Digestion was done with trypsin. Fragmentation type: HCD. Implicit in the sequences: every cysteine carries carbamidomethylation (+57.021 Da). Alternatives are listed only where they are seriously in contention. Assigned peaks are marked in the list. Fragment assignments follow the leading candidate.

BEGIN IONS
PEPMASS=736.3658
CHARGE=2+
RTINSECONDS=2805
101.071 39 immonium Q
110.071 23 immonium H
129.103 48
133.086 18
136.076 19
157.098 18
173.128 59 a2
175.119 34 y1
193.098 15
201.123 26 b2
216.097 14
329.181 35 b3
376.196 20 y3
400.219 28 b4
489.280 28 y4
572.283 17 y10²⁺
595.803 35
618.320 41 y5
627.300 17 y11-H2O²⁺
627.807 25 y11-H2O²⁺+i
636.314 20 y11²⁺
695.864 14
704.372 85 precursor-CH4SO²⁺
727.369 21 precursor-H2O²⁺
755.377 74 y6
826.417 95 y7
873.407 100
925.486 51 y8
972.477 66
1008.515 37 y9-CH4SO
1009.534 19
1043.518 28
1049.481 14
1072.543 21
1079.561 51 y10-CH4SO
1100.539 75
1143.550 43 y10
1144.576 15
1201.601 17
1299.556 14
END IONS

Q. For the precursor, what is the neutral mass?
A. Take the m/z, subtract 1.00728, multiply what remains by 2, and you get 1470.717 Da.

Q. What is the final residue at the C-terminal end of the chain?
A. Residue: arginine (R).

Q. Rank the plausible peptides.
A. SLQAM[Oxidation]VAHELSNR
Confidence: 0.99

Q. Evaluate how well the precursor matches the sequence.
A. The mass error is -5.3 ppm, as the calculated m/z is 736.3697.

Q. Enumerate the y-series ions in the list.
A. y1, y3, y4, y5, y6, y7, y8, y10 and y11.